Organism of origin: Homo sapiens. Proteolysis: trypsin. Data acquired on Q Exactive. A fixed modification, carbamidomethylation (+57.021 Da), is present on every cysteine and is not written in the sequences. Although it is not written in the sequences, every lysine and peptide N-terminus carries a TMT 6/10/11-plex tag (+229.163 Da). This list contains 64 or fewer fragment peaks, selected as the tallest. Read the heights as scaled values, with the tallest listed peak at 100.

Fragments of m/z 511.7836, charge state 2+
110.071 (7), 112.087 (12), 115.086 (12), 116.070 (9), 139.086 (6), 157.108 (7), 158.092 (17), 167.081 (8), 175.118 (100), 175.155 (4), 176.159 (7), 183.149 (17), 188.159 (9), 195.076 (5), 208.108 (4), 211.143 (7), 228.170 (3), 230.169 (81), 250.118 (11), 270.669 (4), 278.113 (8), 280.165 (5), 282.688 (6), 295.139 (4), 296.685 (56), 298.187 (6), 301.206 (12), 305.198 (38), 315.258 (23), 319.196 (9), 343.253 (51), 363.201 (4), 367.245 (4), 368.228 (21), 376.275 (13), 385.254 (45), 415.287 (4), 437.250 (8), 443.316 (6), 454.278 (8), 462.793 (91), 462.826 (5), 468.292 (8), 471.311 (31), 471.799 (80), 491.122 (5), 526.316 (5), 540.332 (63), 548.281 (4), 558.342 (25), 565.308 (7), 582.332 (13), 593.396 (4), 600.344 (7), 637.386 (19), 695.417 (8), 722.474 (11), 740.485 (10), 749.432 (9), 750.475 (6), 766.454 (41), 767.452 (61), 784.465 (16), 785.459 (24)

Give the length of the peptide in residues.
The peptide is 7 residues long.

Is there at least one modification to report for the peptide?
Yes, it bears phosphorylation on S4.

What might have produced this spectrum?
LAGS[Phospho]PIR
Posterior probability: 95%
Alternative assignments: n/a

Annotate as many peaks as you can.
y_1 175.118, parent-H3PO4++ 462.793, tag ion 230.169, b_4-H3PO4 540.332, b_1 343.253, y_3 385.254, b_3 471.311, a_1 315.258, y_3-NH3 368.228, b_5-H3PO4 637.386, y_1-NH3 158.092, internal-PI-CO 183.149, y_6-H3PO4 582.332, immonium R-NH3 112.087, y_4-H3PO4 454.278, internal-PI 211.143, y_1-H2O 157.108, a_3 443.316, b_6-H3PO4 750.475, y_3-H2O 367.245

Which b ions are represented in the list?
b1 and b3.